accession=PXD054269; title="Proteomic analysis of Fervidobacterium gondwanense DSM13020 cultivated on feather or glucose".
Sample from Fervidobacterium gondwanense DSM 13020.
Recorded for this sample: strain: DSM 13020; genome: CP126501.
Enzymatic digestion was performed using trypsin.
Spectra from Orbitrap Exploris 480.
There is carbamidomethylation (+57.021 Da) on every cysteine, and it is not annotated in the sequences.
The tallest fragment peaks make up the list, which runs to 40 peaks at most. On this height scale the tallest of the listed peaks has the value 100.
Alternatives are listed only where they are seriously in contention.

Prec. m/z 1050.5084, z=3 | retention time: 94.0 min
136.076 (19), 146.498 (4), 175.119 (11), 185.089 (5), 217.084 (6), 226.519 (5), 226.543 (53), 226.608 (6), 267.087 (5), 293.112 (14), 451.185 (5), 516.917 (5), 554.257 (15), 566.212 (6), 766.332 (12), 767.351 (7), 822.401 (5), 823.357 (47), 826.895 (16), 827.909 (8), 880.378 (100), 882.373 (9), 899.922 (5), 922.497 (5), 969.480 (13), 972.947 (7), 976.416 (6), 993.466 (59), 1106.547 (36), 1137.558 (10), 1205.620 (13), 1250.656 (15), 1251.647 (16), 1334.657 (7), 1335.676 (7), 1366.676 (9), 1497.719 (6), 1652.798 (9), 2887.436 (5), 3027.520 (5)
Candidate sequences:
#1 TDINGIAHFPAIDTGEYEVIIGGPDSYER: near certain
Elemental formula: C140H209N35O48; Precursor mass error: +1.4 ppm; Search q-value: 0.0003; From protein: Serine protease, subtilisin family (SAMN02745226_01890, A0A1M7TDR3); Location: 515-543; Organism: Fervidobacterium gondwanense; Observed mass: 3148.503 Da; Residues the ladder does not order: T1-D2, I3-H8, P10-A11, D13-E16, P24-D25, S26-E28
Interpreted peaks:
m/z 175.119: y1
m/z 554.257: y4
m/z 766.332: y6
m/z 823.357: y7
m/z 880.378: y8
m/z 993.466: y9
m/z 1106.547: y10
m/z 1205.620: y11
m/z 1334.657: y12
m/z 1497.719: y13
m/z 217.084: b2
m/z 822.401: b8
m/z 969.480: b9
m/z 1137.558: b11
m/z 1250.656: b12
m/z 1652.798: b16
m/z 826.895: b16^2+
m/z 972.947: b18^2+
m/z 899.922: b17-17^2+
m/z 293.112: int(EY)
m/z 451.185: int(TGEY)
m/z 136.076: immonium Y